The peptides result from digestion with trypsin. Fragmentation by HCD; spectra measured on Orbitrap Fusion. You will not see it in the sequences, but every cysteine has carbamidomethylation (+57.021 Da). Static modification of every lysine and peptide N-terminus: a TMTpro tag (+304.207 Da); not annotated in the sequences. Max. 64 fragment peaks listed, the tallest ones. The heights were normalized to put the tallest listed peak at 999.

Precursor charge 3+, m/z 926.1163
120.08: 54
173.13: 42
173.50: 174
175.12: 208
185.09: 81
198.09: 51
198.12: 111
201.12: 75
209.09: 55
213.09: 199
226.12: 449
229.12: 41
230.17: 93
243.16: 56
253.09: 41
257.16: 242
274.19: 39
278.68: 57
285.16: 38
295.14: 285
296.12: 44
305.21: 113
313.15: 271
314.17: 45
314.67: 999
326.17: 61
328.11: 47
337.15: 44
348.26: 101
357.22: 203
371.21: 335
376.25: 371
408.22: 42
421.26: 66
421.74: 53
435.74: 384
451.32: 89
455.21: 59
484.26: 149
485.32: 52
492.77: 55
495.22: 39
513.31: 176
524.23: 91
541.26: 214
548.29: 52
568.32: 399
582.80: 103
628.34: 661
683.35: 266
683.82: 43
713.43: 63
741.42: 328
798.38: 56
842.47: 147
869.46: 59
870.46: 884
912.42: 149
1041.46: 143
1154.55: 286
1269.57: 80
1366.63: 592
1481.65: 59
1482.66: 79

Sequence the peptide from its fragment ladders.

The precursor at m/z 926.1163, charge 3+, has a neutral mass of 2775.327 Da.

y series read C-terminus first; origin at water plus a proton (19.018):
y1 175.12: +156.10 = R
y2 274.19: +99.07 = V
y3 421.26: +147.07 = F
y4 568.32: +147.06 = F
y5 683.35: +115.03 = D
y6 798.38: +115.03 = D
y7 912.42: +114.04 = N
y8 1041.46: +129.04 = E
y9 1154.55: +113.09 = L/I
y10 1269.57: +115.02 = D
y11 1366.63: +97.06 = P
y12 1481.65: +115.02 = D
Between the last y ion and the whole peptide (MH+): 1294.68 = a gap of unknown composition

b series from the N-terminal end, starting value H+ (1.007):
b1 376.25: +375.24 = A with the terminal +304.21
b2 513.31: +137.06 = H
b3 628.34: +115.03 = D
b4 741.42: +113.08 = L/I
b5 870.46: +129.04 = E

Given the precursor mass, the b ion at 870.46 and the y ion at 1481.65 break bonds that are 425.23 apart: a gap of unknown composition

What the steps support is AHDLE[425.23 Da]DPDLENDDFFVR; they leave the rest open. Leu and Ile weigh the same, so both are written L.

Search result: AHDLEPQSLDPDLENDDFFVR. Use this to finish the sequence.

PQSL accounts for the 425.23 gap (calc. 425.227).
Whole peptide: calculated 2775.331 Da, measured 2775.327.

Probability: 0.99
Annotation: imm. F 120.08 | int(SL-CO) 173.13 | y1 175.12 | int(DP-CO) 185.09 | int(PQ-CO) 198.12 | int(SL) 201.12 | int(DP) 213.09 | int(PQ) 226.12 | int(DL) 229.12 | int(HD) 253.09 | b2^2 257.16 | y2 274.19 | int(PQS-H2O) 295.14 | tag ion 305.21 | int(PQS) 313.15 | b3^2 314.67 | int(LDP) 326.17 | int(DPD) 328.11 | a1 348.26 | b4^2 371.21 | b1 376.25 | y3 421.26 | b5^2 435.74 | int(DLEP) 455.21 | b6^2 484.26 | a2 485.32 | int(HDLE) 495.22 | b2 513.31 | int(PQSLD) 541.26 | b7^2 548.29 | y4 568.32 | b8-H2O^2 582.80 | b3 628.34 | y5 683.35 | y11^2 683.82 | a4 713.43 | b4 741.42 | y6 798.38 | a5 842.47 | b5 870.46 | y7 912.42 | y8 1041.46 | y9 1154.55 | y10 1269.57 | y11 1366.63 | y12 1481.65 | y12 iso1 1482.66